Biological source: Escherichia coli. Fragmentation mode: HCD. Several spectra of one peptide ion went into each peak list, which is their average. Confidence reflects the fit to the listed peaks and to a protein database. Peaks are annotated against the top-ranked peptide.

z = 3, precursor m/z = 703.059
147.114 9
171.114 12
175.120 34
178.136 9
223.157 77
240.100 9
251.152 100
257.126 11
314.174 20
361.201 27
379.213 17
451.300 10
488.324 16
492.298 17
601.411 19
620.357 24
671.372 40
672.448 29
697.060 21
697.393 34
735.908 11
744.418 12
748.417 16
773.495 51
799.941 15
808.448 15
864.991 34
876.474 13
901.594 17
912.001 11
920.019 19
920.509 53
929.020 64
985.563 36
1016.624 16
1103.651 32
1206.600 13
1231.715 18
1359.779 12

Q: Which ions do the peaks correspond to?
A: 175.120 y1 | 488.324 y4 | 601.411 y5 | 672.448 y6 | 773.495 y7 | 901.594 y8 | 451.300 y8++ | 1016.624 y9 | 1103.651 y10 | 1231.715 y11 | 1359.779 y12 | 744.418 y13++ | 808.448 y14++ | 864.991 y15++ | 929.020 y16++ | 985.563 y17++ | 251.152 b2 | 379.213 b3 | 492.298 b4 | 620.357 b5 | 748.417 b6 | 876.474 b7 | 1206.600 b10 | 735.908 y13-NH3++ | 799.941 y14-NH3++ | 920.019 y16-H2O++ | 920.509 y16-NH3++ | 361.201 b3-H2O | 223.157 a2 | 697.060 precursor-H2O+++ | 697.393 precursor-NH3+++ | 257.126 int(QQ)

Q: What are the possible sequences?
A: HLQLQQQQSDKTALTVIR (99%)

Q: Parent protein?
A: Regulatory ATPase RavA (ravA, P31473), residues 323 to 340.

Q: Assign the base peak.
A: m/z 251.152 is due to b2, that is, the first 2 residues (HL), charge 1+.